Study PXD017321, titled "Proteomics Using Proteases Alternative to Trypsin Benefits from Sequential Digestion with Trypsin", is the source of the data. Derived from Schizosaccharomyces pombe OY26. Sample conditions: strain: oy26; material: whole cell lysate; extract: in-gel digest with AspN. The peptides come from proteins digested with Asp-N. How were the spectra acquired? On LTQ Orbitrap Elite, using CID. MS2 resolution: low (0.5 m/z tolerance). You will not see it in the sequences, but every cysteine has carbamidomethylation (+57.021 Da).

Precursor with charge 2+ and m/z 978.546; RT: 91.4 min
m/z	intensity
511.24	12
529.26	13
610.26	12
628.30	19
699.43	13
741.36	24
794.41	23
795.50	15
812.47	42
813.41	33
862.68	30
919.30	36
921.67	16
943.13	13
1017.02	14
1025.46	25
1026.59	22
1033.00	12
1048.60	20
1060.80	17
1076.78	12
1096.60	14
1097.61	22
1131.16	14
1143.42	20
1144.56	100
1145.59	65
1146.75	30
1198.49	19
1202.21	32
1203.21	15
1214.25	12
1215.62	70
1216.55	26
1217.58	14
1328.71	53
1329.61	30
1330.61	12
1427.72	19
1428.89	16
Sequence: DAKTLVIAPAYTTHLQLT
Match probability: 90%
Modified residues: none; Formula: C89H146N22O27; Bond coverage: 6 of 17; From protein: Homocysteine synthase (met17, O13326); Location: 375-392; Species: Schizosaccharomyces pombe
Assigned peaks:
y10	1144.56
y11	1215.62
y10 13C	1145.59
y12	1328.71
b8	812.47
b17++	919.30
y7	813.41
y12 13C	1329.61
y11 13C	1216.55
b7	741.36
b8-H2O	794.41
b6	628.30
y13	1427.72
y13 13C	1428.89
b5	529.26
b5-H2O	511.24
b6-H2O	610.26